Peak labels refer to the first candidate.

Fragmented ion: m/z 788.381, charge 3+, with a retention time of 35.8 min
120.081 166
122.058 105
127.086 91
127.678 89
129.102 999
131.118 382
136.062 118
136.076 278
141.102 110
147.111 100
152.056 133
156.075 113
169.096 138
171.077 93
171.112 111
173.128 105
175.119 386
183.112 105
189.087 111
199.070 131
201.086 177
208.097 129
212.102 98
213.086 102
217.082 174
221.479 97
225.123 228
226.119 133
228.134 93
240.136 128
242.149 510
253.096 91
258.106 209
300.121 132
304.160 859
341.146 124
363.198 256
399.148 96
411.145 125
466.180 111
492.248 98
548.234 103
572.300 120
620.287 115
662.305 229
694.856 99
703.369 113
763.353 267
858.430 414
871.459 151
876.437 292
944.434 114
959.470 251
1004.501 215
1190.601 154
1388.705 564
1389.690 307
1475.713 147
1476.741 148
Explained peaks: 175.119 y1; 225.123 b2-NH3; 242.149 b2; 304.160 y2; 548.234 y4; 694.856 y12(2+); 763.353 y6; 858.430 y7-H2O; 876.437 y7; 1004.501 y8; 1190.601 y10; 1388.705 y12; 1475.713 y13
Plausible peptides:
1) IQETSEEASPTSVQLSKEDER (99%)
Modified residues: none | Monoisotopic mass: 2362.1136 Da | Order taken from the database: I1-Q2, E3-A8, P10-T11, S12-V13, S16-K17, E18-D19

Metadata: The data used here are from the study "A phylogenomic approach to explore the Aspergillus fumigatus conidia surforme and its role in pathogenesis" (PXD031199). Proteins were proteolysed with trypsin. Spectra from Q Exactive HF.